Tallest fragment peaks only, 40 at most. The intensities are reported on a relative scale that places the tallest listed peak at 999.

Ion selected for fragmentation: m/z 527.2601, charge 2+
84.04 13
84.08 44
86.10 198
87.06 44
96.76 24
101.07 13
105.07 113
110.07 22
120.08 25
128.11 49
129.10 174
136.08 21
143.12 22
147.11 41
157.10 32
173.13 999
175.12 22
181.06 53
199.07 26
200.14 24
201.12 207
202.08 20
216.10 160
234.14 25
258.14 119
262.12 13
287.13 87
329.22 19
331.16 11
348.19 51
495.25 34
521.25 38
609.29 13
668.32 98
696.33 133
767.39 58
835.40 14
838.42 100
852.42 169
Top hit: SQAVFSQMR [99%]
Mods: none
Chemical formula: C44H72N14O14S
Calculated mass: 1052.5073 Da
Cleavages seen: 5 of 8
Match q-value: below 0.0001
Marked peaks: 175.12 = y1 | 521.25 = y4 | 668.32 = y5 | 767.39 = y6 | 838.42 = y7 | 216.10 = b2 | 287.13 = b3 | 199.07 = b2-NH3 | 84.04 = Imm-Q-NH3 | 101.07 = Imm-Q | 120.08 = Imm-F

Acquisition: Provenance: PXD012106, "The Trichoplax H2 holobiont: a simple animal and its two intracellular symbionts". The sample derives from Trichoplax sp. H2. Experimental condition: material: whole animals. Protein cleavage by trypsin. Which instrument and fragmentation? Q Exactive and HCD.